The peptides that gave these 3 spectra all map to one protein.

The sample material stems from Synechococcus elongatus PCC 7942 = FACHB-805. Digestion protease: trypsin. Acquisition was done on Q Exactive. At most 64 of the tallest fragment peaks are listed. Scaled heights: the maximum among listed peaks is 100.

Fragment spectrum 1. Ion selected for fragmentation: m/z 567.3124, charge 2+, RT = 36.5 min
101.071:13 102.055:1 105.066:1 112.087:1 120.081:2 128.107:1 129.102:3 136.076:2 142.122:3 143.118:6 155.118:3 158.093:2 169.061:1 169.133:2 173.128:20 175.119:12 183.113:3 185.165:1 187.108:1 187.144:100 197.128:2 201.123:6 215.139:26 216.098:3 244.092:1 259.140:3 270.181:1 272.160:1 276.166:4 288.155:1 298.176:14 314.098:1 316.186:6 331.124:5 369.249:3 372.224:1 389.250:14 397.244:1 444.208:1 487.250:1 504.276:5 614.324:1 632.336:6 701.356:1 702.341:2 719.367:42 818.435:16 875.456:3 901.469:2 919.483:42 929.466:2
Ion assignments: 101.071: immonium Q; 112.087: immonium R-NH3; 158.093: y1-NH3; 173.128: int. TV-CO; 175.119: y1; 183.113: int. TV-H2O; 187.108: int. VS; 187.144: a2; 197.128: b2-H2O; 201.123: int. TV; 215.139: b2; 216.098: int. SQ; 244.092: int. QD; 259.140: y2-NH3; 276.166: y2; 288.155: int. TVS; 298.176: b3-H2O; 316.186: b3; 331.124: int. SQD; 372.224: y3-NH3; 389.250: y3; 397.244: b4-H2O; 444.208: int. SQDL; 487.250: y4-NH3; 504.276: y4; 614.324: y5-H2O; 632.336: y5; 701.356: y6-H2O; 702.341: y6-NH3; 719.367: y6; 818.435: y7; 901.469: y8-H2O; 919.483: y8
Match: TLTVSQDLTR, confident

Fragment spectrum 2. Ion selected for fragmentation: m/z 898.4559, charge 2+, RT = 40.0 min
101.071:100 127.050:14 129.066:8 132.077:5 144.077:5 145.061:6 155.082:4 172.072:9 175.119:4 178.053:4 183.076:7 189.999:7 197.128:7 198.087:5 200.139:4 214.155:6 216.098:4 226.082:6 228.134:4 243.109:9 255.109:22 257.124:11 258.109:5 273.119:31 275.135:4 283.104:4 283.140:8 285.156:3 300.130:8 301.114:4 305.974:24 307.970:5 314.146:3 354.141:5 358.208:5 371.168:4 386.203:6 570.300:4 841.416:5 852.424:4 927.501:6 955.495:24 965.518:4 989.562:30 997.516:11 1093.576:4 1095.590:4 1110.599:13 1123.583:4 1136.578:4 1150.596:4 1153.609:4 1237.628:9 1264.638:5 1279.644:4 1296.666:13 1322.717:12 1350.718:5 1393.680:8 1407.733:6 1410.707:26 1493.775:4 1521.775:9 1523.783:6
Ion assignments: 101.071: immonium Q; 127.050: b2-H2O; 129.066: y2-H2O; 145.061: b2; 255.109: b3-H2O; 257.124: y3-H2O; 258.109: y3-NH3; 273.119: b3; 275.135: y3; 283.104: int. NGE-H2O; 283.140: int. PAN; 285.156: int. ING; 300.130: int. GNQ; 301.114: int. NGE; 314.146: int. NQA; 358.208: a4; 371.168: y4-H2O; 386.203: b4; 841.416: y9; 852.424: b17-NH3²⁺; 927.501: a9; 955.495: b9; 997.516: y10; 1093.576: y11-NH3; 1095.590: a11; 1110.599: y11; 1123.583: b11; 1237.628: b12; 1279.644: y13-NH3; 1296.666: y13; 1322.717: a13; 1350.718: b13; 1393.680: y14-NH3; 1407.733: b14; 1410.707: y14; 1493.775: a15; 1521.775: b15; 1523.783: y15
Match: GSQINGELRPANLGNQAG, confident

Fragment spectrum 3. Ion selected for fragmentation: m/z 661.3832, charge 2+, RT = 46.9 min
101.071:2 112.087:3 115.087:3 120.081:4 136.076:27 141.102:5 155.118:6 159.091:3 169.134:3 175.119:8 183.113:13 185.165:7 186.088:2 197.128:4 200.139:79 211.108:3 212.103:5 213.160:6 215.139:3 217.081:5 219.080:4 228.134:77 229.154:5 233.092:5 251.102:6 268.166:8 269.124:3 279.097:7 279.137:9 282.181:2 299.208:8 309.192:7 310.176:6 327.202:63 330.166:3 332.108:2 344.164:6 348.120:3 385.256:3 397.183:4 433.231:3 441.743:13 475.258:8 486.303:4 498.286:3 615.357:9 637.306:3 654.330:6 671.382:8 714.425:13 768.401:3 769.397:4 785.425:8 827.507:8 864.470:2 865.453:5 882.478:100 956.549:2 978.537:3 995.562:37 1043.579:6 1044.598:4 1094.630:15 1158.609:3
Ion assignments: 101.071: immonium Q; 112.087: immonium R-NH3; 185.165: int. LV-CO; 186.088: int. GQ; 200.139: a2; 211.108: b2-NH3; 212.103: int. PN; 213.160: int. LV; 228.134: b2; 229.154: y2; 269.124: int. PNG; 299.208: a3; 309.192: b3-H2O; 310.176: b3-NH3; 327.202: b3; 385.256: y3; 397.183: int. PNGQ; 433.231: y8-NH3²⁺; 441.743: y8²⁺; 486.303: y4; 498.286: y9²⁺; 654.330: int. PNGQTR; 671.382: y6; 768.401: y7-NH3; 785.425: y7; 864.470: y8-H2O; 865.453: y8-NH3; 882.478: y8; 978.537: y9-NH3; 995.562: y9; 1094.630: y10
Match: NLVLPNGQTRPL, confident

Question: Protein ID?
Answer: SLH domain-containing protein (sek0027, Q8GMR4).

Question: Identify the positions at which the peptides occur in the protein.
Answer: TLTVSQDLTR (269-278), GSQINGELRPANLGNQAG (287-304), NLVLPNGQTRPL (311-322).

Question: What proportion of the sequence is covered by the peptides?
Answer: Of the 413 residues in the protein, the peptides cover 40, or 10%.